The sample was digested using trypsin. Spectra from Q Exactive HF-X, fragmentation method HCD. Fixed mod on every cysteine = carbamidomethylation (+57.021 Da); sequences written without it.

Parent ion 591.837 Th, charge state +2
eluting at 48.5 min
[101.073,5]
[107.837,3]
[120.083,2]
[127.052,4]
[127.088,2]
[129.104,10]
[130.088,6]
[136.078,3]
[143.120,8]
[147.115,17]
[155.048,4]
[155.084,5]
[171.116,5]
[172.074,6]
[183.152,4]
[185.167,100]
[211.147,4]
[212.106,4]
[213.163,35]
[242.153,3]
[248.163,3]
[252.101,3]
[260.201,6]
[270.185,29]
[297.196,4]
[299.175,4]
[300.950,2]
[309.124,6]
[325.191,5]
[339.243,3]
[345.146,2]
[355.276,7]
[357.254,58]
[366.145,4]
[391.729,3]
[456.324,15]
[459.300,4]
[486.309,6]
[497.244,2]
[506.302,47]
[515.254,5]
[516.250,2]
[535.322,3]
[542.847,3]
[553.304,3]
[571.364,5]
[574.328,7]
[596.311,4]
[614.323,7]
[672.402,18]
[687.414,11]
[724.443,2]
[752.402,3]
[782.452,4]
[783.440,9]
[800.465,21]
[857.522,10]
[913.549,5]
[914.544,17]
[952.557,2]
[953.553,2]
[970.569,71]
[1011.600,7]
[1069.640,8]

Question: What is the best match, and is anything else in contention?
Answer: GNPGGLLDQALK - 0.99

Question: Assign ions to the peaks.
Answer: {"101.073": "Imm-Q", "129.104": "y1-H2O", "130.088": "y1-NH3", "147.115": "y1", "155.048": "b2-NH3", "172.074": "b2", "212.106": "internal-PGG", "252.101": "b3-NH3", "260.201": "y2", "309.124": "b4-NH3", "325.191": "internal-PGGL", "366.145": "b5-NH3", "459.300": "y4", "506.302": "y10^2", "553.304": "internal-PGGLLD", "574.328": "y5", "687.414": "y6", "857.522": "y8", "914.544": "y9", "1011.600": "y10"}
Probably mixed in: IVGLQTDVPLK, charge 2, m/z 591.87; its peaks: b2 213.163, b3 270.185, y3 357.254, y4 456.324, y6 672.402, y7 800.465, y8 913.549, y9 970.569, y10 1069.640